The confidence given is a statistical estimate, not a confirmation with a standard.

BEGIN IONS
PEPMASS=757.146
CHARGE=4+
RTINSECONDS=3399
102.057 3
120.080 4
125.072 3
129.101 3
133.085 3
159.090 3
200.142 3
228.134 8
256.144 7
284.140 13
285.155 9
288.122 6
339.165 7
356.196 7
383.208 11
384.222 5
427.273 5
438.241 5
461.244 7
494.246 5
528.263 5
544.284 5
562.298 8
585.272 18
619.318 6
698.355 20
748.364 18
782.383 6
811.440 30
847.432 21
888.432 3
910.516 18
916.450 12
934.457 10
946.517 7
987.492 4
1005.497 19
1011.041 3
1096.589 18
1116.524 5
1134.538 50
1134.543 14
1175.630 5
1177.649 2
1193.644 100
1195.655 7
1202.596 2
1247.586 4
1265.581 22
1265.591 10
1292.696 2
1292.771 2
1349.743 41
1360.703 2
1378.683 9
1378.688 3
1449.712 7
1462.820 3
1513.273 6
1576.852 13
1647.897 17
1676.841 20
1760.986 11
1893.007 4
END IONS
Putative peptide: KGGAFTGEVSAEMLANLGVPWVILGHSER, probability 99%
Mods: none; Chemical formula: C135H213N37O40S; Calculated mass: 3024.5491 Da; Backbone bonds with an ion: 21 of 28; Measured neutral mass: 3024.555 Da; Order not shown by the fragments: K1-F5, H26-R29
Peaks accounted for:
ion	m/z
immonium F	120.080
immonium W	159.090
int(NL-CO)	200.142
int(NL)	228.134
y5-H2O++	284.140
int(NLG)	285.155
int(TGE)	288.122
int(ANLG)	356.196
int(VPW)	383.208
int(NLGV)	384.222
b5	461.244
b11-H2O++	494.246
y4	528.263
b6-H2O	544.284
b6	562.298
y5	585.272
b7	619.318
y6	698.355
b8	748.364
b16++	782.383
y7	811.440
b9	847.432
y8	910.516
b10-H2O	916.450
b10	934.457
y17++	946.517
b11-H2O	987.492
b11	1005.497
y18++	1011.041
y9	1096.589
b12-H2O	1116.524
b12	1134.543
y10-H2O	1175.630
y10	1193.644
b13-H2O	1247.586
b13	1265.581
y11	1292.696
y12	1349.743
b14	1378.683
b15	1449.712
y13	1462.820
y14	1576.852
y15	1647.897
b17	1676.841
y16	1760.986

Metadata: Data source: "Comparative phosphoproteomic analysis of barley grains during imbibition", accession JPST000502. The study asks how after-ripening, which reduces grain dormancy, changes phosphosignaling in barley embryos during water imbibition. Freshly harvested and after-ripened half-grains were imbibed for 0, 1, 3 and 10 h, and the phosphoproteomes of the dissected embryos were compared. Sample details: organism: Hordeum vulgare; strain: Golden Promise; material: embryo; extract: phosphopeptide enrichment (HAMMOC, titania). Enzymatic digestion was performed using trypsin. Measurements were performed with TripleTOF 5600 as the instrument.